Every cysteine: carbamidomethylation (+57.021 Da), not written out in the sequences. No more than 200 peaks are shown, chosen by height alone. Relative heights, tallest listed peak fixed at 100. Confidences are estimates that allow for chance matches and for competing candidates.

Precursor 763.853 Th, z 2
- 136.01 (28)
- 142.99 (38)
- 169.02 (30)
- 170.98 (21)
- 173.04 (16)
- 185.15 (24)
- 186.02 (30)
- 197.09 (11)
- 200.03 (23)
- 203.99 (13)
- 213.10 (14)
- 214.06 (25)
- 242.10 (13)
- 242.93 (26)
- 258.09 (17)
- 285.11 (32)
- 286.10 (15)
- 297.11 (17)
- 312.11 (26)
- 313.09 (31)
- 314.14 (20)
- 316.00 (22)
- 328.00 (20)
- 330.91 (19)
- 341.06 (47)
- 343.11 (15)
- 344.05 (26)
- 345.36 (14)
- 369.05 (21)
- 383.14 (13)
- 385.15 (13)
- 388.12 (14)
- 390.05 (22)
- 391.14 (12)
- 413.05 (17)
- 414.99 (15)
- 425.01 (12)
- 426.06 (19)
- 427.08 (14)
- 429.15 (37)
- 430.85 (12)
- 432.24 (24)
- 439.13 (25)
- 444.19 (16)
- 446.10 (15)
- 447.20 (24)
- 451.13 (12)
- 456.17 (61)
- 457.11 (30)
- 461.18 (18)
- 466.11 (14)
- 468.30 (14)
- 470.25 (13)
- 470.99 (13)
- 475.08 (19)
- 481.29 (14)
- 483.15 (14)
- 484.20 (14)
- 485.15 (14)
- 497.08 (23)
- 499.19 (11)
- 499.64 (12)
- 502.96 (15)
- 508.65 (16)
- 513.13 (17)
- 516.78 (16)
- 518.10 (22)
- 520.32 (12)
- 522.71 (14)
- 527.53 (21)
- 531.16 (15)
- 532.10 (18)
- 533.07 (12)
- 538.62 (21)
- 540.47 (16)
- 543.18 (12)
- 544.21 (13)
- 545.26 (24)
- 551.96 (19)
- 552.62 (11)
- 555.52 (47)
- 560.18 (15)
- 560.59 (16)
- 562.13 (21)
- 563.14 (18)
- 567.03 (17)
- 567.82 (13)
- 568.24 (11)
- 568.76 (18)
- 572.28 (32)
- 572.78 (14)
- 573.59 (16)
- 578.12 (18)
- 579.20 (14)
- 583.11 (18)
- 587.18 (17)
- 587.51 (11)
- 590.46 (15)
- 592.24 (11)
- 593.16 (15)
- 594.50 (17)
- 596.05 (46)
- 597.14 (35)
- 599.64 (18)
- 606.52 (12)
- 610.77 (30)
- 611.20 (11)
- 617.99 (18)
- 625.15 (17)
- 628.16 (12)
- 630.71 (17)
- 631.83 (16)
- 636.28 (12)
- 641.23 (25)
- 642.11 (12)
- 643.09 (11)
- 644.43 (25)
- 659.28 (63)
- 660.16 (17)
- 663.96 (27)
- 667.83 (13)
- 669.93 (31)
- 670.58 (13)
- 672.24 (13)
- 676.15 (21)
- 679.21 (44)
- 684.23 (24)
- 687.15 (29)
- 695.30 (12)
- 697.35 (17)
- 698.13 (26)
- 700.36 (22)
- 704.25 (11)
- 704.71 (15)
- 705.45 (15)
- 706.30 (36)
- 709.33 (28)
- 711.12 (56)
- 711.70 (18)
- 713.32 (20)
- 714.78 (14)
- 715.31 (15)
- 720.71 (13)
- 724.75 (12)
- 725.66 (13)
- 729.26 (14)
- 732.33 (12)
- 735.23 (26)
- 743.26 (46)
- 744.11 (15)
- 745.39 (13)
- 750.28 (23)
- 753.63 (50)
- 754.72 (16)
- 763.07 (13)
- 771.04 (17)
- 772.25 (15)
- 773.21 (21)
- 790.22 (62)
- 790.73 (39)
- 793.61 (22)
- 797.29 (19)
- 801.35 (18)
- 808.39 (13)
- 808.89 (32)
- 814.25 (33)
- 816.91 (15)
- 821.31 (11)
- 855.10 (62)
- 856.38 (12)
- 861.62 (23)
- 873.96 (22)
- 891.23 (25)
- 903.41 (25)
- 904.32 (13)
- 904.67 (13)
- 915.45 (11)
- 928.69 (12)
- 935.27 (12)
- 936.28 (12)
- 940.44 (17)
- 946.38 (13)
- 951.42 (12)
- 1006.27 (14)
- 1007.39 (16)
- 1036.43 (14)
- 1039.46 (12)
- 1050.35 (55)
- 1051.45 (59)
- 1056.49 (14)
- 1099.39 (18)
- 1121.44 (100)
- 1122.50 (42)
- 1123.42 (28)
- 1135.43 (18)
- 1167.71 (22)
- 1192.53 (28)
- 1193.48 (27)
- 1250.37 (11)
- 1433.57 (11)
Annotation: 185.15 is a2+ | 213.10 is b2+ | 328.00 is b3+ | 429.15 is a4+ | 439.13 is b4-H2O+ | 596.05 is y5+ | 625.15 is b6-NH3+ | 695.30 is b7-H2O+ | 713.32 is b7+ | 743.26 is y6+ | 744.11 is y6+ iso1 | 814.25 is y7+
Interpretation: IVDEANAAFGMNM[Oxidation]K
Confidence: low
Close rivals: IVDEANAAFGM[Oxidation]NMK - very low
The site of the modification is ambiguous.
Taxon: Trichodesmium erythraeum

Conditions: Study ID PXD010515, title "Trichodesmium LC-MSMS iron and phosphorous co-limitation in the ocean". The sample derives from Trichodesmium erythraeum IMS101. Recorded for this sample: strain: IMS101. Peptides were generated by digestion with trypsin. Data acquired on Orbitrap Fusion. Fragment m/z values are accurate only to about 0.5.